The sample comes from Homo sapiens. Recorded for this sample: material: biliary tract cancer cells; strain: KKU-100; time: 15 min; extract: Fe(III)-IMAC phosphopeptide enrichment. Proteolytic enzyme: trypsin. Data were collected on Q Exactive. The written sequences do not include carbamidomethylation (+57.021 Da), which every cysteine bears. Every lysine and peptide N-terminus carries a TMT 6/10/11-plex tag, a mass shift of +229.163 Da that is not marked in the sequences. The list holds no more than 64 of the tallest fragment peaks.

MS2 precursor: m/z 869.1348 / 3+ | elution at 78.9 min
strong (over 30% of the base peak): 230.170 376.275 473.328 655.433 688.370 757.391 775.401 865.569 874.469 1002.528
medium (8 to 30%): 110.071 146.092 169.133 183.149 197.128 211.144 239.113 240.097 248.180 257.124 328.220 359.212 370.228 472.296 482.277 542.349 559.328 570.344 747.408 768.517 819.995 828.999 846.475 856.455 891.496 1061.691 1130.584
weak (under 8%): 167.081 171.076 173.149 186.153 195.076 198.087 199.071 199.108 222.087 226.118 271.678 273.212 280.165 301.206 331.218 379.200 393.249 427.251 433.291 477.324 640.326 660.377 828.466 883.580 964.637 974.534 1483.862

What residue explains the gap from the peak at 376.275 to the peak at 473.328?
The residue matching the gap of 97.053 is proline (P), residue mass 97.053.

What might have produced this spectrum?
{"ELSESVQQQSTPVPLIS(ph)PK": "confident"}

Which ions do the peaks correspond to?
- internal PV-CO, 169.133
- internal PL-CO, 183.149
- internal PV, 197.128
- internal TP, 199.108
- internal PL, 211.144
- whole tag, 230.170
- internal QQ, 257.124
- y3-H3PO4²⁺, 271.678
- y4-H3PO4²⁺, 328.220
- a1, 331.218
- b1, 359.212
- y1, 376.275
- y6-H3PO4²⁺, 433.291
- b2, 472.296
- y2, 473.328
- y6²⁺, 482.277
- y3-H3PO4, 542.349
- b3, 559.328
- y3, 640.326
- y4-H3PO4, 655.433
- a4, 660.377
- b4, 688.370
- a5, 747.408
- b5-H2O, 757.391
- y5-H3PO4, 768.517
- b5, 775.401
- a6, 846.475
- b6-H2O, 856.455
- y6-H3PO4, 865.569
- b6, 874.469
- y7-H3PO4, 964.637
- a7, 974.534
- b7, 1002.528
- y8-H3PO4, 1061.691
- b8, 1130.584

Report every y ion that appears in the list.
y1, y2, y3 and y6.

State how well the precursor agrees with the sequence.
The theoretical m/z is 869.1345, which gives an error of +0.3 ppm.